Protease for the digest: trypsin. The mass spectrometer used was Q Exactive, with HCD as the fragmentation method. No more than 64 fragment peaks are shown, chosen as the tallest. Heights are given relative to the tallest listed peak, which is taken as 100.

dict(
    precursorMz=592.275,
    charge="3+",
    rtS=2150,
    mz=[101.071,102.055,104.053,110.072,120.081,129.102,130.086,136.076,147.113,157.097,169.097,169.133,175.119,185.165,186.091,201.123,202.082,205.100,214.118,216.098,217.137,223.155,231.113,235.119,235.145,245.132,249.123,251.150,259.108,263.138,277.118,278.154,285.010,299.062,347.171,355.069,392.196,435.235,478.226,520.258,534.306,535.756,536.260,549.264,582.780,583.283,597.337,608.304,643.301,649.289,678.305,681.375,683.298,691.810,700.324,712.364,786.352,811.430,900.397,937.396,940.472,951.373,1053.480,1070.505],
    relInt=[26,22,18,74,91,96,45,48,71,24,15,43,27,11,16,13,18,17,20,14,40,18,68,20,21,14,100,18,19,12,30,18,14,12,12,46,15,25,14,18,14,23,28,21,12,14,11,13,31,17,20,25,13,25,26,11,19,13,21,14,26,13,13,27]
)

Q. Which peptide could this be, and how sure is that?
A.
1) EFVNSQGLNHEQNMK (prob. 0.99)

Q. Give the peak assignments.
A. 101.071: imm Q; 102.055: a1; 104.053: imm M; 110.072: imm H; 120.081: imm F; 129.102: y1-H2O; 130.086: y1-NH3; 147.113: y1; 202.082: int NS; 214.118: int VN; 216.098: int SQ; 249.123: a2; 259.108: b2-H2O; 277.118: b2; 278.154: y2; 392.196: y3; 520.258: y4; 535.756: y9++; 536.260: y9++ 13C; 549.264: y14+++; 643.301: y11++; 691.810: y12-NH3++; 700.324: y12++; 786.352: y6; 900.397: y7; 1053.480: y9-NH3; 1070.505: y9